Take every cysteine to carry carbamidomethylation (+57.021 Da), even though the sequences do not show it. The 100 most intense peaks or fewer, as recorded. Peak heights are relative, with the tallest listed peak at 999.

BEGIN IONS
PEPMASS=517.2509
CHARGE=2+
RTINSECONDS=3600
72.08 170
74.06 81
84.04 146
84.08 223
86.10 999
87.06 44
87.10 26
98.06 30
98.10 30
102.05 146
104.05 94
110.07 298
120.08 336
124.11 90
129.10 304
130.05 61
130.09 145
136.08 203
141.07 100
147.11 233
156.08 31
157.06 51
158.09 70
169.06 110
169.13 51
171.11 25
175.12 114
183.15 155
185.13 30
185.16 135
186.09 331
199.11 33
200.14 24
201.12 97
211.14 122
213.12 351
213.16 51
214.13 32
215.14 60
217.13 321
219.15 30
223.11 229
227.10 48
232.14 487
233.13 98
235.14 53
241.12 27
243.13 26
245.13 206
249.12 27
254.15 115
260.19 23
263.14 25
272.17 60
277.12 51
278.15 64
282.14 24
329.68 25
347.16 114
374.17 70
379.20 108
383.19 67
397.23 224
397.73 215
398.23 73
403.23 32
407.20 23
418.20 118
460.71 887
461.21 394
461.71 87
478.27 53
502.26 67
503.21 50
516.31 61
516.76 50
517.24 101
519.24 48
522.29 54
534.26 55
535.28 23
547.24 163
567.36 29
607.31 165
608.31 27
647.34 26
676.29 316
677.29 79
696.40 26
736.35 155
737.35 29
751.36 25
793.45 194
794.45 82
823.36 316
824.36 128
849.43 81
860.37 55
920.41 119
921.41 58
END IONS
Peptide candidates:
1. IPFEEAN[Deamidated]GR [99%]
Elemental formula: C45H68N12O16 | Error: -0.4 ppm | Explained intensity: 44% | Cleavages seen: 8 of 8 | From protein: Sentrin-specific protease 6 (SENP6, Q9GZR1) | Protein positions: 583-591 | Measured neutral mass: 1032.487 Da | Residues the ladder does not order: none
Peak identities: [(84.04, "Imm-E-H2O"), (86.10, "Imm-L/I"), (87.10, "Imm-L/I iso1"), (102.05, "Imm-E"), (120.08, "Imm-F"), (158.09, "y_1-NH3"), (175.12, "y_1"), (183.15, "a_2"), (211.14, "b_2"), (232.14, "y_2"), (347.16, "y_3"), (374.17, "int PFE"), (418.20, "y_4"), (460.71, "y_8^2+"), (461.21, "y_8^2+ iso1"), (461.71, "y_8^2+ iso2"), (503.21, "int PFEE"), (547.24, "y_5"), (676.29, "y_6"), (677.29, "y_6 iso1"), (823.36, "y_7"), (824.36, "y_7 iso1"), (920.41, "y_8"), (921.41, "y_8 iso1")]

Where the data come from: The origin of the sample is Homo sapiens. The sample: strain: K562; treatment: none (nuclear proteome); extract: nuclear extract, FASP digest; method: label-free, SAX fractionation; fraction: SAX pH 8. The proteins were cleaved with trypsin. Dissociation method: HCD.